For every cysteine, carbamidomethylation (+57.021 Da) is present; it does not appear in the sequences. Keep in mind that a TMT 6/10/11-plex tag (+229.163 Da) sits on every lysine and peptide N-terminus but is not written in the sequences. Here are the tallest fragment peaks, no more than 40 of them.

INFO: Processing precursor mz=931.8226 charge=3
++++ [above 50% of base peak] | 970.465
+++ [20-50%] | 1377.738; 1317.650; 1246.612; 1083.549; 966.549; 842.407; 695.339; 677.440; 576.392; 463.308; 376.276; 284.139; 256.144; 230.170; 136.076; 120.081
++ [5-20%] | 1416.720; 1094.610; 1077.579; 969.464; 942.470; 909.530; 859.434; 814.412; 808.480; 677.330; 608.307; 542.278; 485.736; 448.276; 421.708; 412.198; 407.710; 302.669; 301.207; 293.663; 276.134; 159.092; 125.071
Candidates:
#1 AFCSFQIYAVPWQGTMTLSK (prob. 0.99)
Mods: only the fixed ones | Formula: C124[13C]8H199N27[15N]2O33S2 | Precursor mass error: +0.9 ppm | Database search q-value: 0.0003 | Neutral mass: 2792.446 Da | Residues the ladder does not order: P11-W12
What each peak is: 376.276 = y1+ +K, 463.308 = y2+ +S, 576.392 = y3+ +L, 677.440 = y4+ +T, 808.480 = y5+ +M, 909.530 = y6+ +T, 966.549 = y7+ +G, 1094.610 = y8+ +Q, 1377.738 = y10+ +PW, 301.207 = b1+ +A, 448.276 = b2+ +F, 608.307 = b3+ +C, 695.339 = b4+ +S, 842.407 = b5+ +F, 970.465 = b6+ +Q, 1083.549 = b7+ +I, 1246.612 = b8+ +Y, 1317.650 = b9+ +A, 1416.720 = b10+ +V, 1077.579 = y8-NH3+, 677.330 = b4-H2O+, 814.412 = a5+, 942.470 = a6+, 256.144 = internal PW-CO, 276.134 = internal FQ, 284.139 = internal PW, 412.198 = internal PWQ, 120.081 = imm F, 136.076 = imm Y, 159.092 = imm W, 230.170 = cleaved tag

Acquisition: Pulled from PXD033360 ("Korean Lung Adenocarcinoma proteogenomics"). Taxonomy: Homo sapiens. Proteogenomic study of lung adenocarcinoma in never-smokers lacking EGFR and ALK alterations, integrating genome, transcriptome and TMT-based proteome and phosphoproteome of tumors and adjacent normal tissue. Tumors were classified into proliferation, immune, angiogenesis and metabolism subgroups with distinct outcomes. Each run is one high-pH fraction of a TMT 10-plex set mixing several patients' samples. Sample details: material: lung tissue; clinical group: never-smoker lung adenocarcinoma without EGFR or ALK alteration; extract: tryptic peptides, high-pH reversed-phase fraction, global proteome; fraction: 5. Protease: trypsin. Setup: Q Exactive, HCD.